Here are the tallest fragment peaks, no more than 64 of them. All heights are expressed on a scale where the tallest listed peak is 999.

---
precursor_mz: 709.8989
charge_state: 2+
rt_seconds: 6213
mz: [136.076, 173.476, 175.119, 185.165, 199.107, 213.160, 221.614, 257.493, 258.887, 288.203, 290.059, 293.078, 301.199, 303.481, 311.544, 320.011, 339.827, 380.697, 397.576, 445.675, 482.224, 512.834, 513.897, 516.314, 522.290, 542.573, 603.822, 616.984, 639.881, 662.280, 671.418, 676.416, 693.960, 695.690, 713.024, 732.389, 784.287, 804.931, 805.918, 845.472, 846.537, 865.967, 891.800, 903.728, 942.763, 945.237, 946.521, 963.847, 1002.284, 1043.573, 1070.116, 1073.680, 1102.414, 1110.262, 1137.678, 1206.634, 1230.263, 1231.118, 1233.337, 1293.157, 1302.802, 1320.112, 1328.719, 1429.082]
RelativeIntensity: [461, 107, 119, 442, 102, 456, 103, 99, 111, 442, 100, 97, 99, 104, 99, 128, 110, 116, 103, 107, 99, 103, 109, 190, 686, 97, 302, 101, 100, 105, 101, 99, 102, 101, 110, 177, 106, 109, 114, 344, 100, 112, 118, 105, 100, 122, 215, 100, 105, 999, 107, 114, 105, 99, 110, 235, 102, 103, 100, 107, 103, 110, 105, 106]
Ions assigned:
175.119	y1
288.203	y2
516.314	y4
732.389	y6
845.472	y7
946.521	y8
1043.573	y9
522.290	y9^2+
1206.634	y10
603.822	y10^2+
213.160	b2
185.165	a2
199.107	internal PT
136.076	Imm-Y
First choice: VLYPTLTDIDIR
Conf.: fair, 80%
Alternative assignments: VLYPTLTDLDIR - speculative, 20%
The I/L forms fit the peaks equally well.
Neutral mass: 1417.783 Da

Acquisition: Source organism: Chlamydomonas reinhardtii. Sample details: material: soluble secretome of mating gametes; extract: SDS-PAGE gel slice, tryptic digest. Proteolysis: trypsin. The mass spectrometer used for acquisition was Orbitrap Fusion.